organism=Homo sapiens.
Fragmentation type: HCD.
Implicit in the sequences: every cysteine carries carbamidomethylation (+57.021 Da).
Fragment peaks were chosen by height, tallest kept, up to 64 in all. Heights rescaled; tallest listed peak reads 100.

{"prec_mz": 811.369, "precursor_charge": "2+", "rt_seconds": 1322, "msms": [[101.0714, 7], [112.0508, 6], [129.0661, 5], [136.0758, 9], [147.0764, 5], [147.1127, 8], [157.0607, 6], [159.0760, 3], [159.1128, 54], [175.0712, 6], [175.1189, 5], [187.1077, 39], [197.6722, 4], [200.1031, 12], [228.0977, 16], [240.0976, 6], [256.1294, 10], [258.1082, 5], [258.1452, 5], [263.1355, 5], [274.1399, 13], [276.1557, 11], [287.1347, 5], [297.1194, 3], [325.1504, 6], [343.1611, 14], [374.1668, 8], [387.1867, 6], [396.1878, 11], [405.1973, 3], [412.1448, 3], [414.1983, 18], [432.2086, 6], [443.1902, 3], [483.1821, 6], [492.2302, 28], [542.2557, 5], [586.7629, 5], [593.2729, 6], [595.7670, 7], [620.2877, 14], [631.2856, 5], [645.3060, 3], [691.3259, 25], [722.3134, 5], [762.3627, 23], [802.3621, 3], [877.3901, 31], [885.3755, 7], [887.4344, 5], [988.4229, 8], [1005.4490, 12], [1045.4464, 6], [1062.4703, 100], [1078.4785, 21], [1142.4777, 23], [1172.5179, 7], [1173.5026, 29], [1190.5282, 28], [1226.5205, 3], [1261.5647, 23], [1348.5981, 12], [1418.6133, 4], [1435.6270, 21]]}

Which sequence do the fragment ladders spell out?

Neutral mass 1620.723 Da (precursor m/z 811.369, 2+).

Reading the y ions from the C-terminus, with water plus a proton (19.018) as the start:
y1 147.1127: +128.0949 = K
y2 276.1557: +129.0430 = E
y3 405.1973: +129.0416 = E
y4 492.2302: +87.0329 = S
y5 620.2877: +128.0575 = Q
y6 691.3259: +71.0382 = A
y7 762.3627: +71.0368 = A
y8 877.3901: +115.0274 = D
y9 1005.4490: +128.0589 = Q
y10 1062.4703: +57.0213 = G
y11 1190.5282: +128.0579 = Q
y12 1261.5647: +71.0365 = A
y13 1348.5981: +87.0334 = S
y14 1435.6270: +87.0289 = S
Intact peptide (MH+) less the final y ion: 186.10 = tentatively S + V, order unknown

From a start of one proton (1.007), the b ions read from the N-terminal end:
b2 187.1077: +186.1004 = tentatively S + V, order unknown
b3 274.1399: +87.0322 = S
b5 432.2086: +158.0687 = tentatively A + S, or G + T, order unknown

Partial sequence: <186.1004>SSAQGQDAAQSEEK.

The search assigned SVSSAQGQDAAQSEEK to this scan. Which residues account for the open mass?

- SV: calculated 186.100, observed 186.1004
Its calculated mass is 1620.723 Da, and the precursor gives 1620.723.

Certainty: 0.99
Fragment annotation: y1 at 147.1127; y2 at 276.1557; y3 at 405.1973; y4 at 492.2302; y5 at 620.2877; y6 at 691.3259; y7 at 762.3627; y8 at 877.3901; y9 at 1005.4490; y10 at 1062.4703; y11 at 1190.5282; y11(2+) at 595.7670; y12 at 1261.5647; y12(2+) at 631.2856; y13 at 1348.5981; y14 at 1435.6270; b2 at 187.1077; b3 at 274.1399; b5 at 432.2086; y2-18 at 258.1452; y3-18 at 387.1867; y9-17 at 988.4229; y10-17 at 1045.4464; y11-18 at 1172.5179; y11-17 at 1173.5026; y11-18(2+) at 586.7629; y14-17 at 1418.6133; b3-18 at 256.1294; b4-18 at 343.1611; b5-18 at 414.1983; b6-18 at 542.2557; a2 at 159.1128; p-18(2+) at 802.3621; int(SS-28) at 147.0764; int(SS-18) at 157.0607; int(SA) at 159.0760; int(SS) at 175.0712; int(AQ) at 200.1031; int(DAA) at 258.1082; int(SAQ) at 287.1347; int(SSAQ) at 374.1668; imm Q at 101.0714